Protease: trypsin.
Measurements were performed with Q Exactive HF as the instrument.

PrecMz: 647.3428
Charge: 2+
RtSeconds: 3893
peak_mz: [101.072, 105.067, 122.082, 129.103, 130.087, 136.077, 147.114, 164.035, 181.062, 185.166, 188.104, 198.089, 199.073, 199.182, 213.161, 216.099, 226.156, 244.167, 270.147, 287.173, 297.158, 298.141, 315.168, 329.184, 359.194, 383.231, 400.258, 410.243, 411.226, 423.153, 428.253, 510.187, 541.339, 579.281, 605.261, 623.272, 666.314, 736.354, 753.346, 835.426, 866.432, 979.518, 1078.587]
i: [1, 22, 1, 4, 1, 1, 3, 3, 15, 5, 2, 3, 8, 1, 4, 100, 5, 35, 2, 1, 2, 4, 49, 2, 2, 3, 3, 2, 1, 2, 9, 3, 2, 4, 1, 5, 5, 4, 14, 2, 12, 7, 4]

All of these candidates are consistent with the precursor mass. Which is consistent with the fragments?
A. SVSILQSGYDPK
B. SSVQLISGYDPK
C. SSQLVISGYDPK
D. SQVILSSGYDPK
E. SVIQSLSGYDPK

D, i.e. SQVILSSGYDPK. b and y ions that find a matching peak: 5 for A, 5 for B, 5 for C, 13 for D and 7 for E.

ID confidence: 99%
Fragment annotation: 147.114 (y1 +K) | 244.167 (y2 +P) | 359.194 (y3 +D) | 579.281 (y5 +GY) | 666.314 (y6 +S) | 753.346 (y7 +S) | 866.432 (y8 +L) | 979.518 (y9 +I) | 1078.587 (y10 +V) | 216.099 (b2 +SQ) | 315.168 (b3 +V) | 428.253 (b4 +I) | 541.339 (b5 +L) | 129.103 (y1-H2O) | 130.087 (y1-NH3) | 226.156 (y2-H2O) | 198.089 (b2-H2O) | 199.073 (b2-NH3) | 297.158 (b3-H2O) | 298.141 (b3-NH3) | 410.243 (b4-H2O) | 411.226 (b4-NH3) | 188.104 (a2) | 287.173 (a3) | 400.258 (a4) | 185.166 (VI-CO internal) | 213.161 (VI internal) | 423.153 (SGYD internal) | 101.072 (imm(Q)) | 136.077 (imm(Y))